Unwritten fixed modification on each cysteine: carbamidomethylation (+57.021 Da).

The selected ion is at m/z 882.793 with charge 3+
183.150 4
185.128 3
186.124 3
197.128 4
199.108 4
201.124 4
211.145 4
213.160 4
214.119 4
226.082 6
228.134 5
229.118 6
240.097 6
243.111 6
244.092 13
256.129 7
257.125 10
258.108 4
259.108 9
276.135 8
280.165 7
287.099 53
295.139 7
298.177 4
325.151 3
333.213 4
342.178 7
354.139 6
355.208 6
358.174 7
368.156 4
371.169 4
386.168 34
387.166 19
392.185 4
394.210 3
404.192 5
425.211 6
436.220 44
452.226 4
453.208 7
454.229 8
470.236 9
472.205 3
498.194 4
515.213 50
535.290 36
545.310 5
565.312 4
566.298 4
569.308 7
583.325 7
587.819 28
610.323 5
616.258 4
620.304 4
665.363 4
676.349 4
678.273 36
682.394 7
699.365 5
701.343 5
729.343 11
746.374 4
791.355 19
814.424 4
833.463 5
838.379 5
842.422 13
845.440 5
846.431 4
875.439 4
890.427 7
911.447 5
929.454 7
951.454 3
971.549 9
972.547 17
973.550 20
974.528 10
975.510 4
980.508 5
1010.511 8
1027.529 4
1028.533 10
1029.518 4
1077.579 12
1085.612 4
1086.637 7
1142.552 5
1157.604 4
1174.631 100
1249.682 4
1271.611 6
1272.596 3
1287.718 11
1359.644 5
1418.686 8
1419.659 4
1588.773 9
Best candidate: [Carbamyl]-DQVEYLVQQNVIPPFCNLLSVK (almost certain, 99%)
Theoretical neutral mass: 2645.3523 Da; Explained intensity: 49%; Bonds covered: 11 of 21; Organism: Homo sapiens; Measured neutral mass: 2645.357 Da
Annotation:
y3 333.213
y7 833.463
y9 1077.579
y10 1174.631
y10²⁺ 587.819
y11 1287.718
b2 287.099
b3 386.168
b4 515.213
b5 678.273
b6 791.355
b7 890.427
y10-NH3 1157.604
b3-H2O 368.156
a2 259.108
a3 358.174
int(IP-CO) 183.150
int(NV-CO) 186.124
int(LS) 201.124
int(IP) 211.145
int(LV) 213.160
int(NV) 214.119
int(QV) 228.134
int(VE) 229.118
int(QN) 243.111
int(QQ) 257.125
int(QNV) 342.178
int(QQN) 371.169
int(VEY) 392.185
int(VQQN) 470.236
int(PPFCN) 616.258
int(PPFCNL) 729.343

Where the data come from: In terms of species, the sample is from Homo sapiens. Digestion enzyme: trypsin. The peptide ions were fragmented by HCD.